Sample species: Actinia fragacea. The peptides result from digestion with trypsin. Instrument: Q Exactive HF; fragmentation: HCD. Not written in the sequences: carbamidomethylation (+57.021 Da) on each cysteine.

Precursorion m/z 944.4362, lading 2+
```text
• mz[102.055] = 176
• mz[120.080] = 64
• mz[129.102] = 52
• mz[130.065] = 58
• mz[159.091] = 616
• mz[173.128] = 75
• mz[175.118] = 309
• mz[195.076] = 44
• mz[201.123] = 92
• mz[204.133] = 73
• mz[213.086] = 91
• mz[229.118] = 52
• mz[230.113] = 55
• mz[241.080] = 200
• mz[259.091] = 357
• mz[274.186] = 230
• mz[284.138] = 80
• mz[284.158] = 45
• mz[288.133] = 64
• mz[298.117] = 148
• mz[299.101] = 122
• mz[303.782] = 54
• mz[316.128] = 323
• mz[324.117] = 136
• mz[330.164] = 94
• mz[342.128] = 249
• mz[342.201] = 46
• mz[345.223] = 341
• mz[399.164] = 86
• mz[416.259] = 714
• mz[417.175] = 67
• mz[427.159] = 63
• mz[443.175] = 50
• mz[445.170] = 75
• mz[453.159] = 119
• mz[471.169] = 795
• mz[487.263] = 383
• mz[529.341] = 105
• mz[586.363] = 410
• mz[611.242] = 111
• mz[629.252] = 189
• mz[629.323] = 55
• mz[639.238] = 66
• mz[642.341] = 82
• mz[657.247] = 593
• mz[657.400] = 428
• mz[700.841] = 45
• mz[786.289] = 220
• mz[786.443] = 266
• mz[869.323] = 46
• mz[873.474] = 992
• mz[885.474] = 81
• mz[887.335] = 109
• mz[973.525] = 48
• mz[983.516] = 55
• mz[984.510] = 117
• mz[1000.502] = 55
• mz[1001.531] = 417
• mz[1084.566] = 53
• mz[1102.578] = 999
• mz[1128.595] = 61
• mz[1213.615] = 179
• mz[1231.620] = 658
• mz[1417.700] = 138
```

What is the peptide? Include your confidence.
[Gln->pyro-Glu]-QTEEWETQSEAGIAAVR
Assignment confidence: confident, 99%
Not ruled out: none close

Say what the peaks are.
1102.58 = y11; 873.47 = y9; 471.17 = b4; 416.26 = y4; 1231.62 = y12; 159.09 = imm(W); 657.25 = b5; 657.40 = y7; 1001.53 = y10; 586.36 = y6; 259.09 = internal EE; 345.22 = y3; 316.13 = internal EW; 175.12 = y1; 786.44 = y8; 342.13 = b3; 274.19 = y2; 786.29 = b6; 241.08 = internal EE-H2O; 629.25 = a5; 1213.62 = y12-H2O; 102.06 = imm(E); 298.12 = internal EW-H2O; 1417.70 = y13; 324.12 = b3-H2O; 453.16 = b4-H2O; 984.51 = y10-NH3; 887.34 = b7; 529.34 = y5; 213.09 = b2; 399.16 = internal WET-H2O; 445.17 = internal EEW; 417.18 = internal WET; 639.24 = b5-H2O; 288.13 = internal EW-CO; 427.16 = internal EEW-H2O; 230.11 = internal TQ; 983.52 = y10-H2O; 1084.57 = y11-H2O; 443.18 = a4; 869.32 = b7-H2O; 700.84 = y13-NH3^2+; 195.08 = b2-H2O

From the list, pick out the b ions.
b2, b3, b4, b5, b6 and b7.

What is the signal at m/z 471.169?
m/z: 471.169 | Ion: b4 | Description: the first 4 residues (QTEE), charge 1+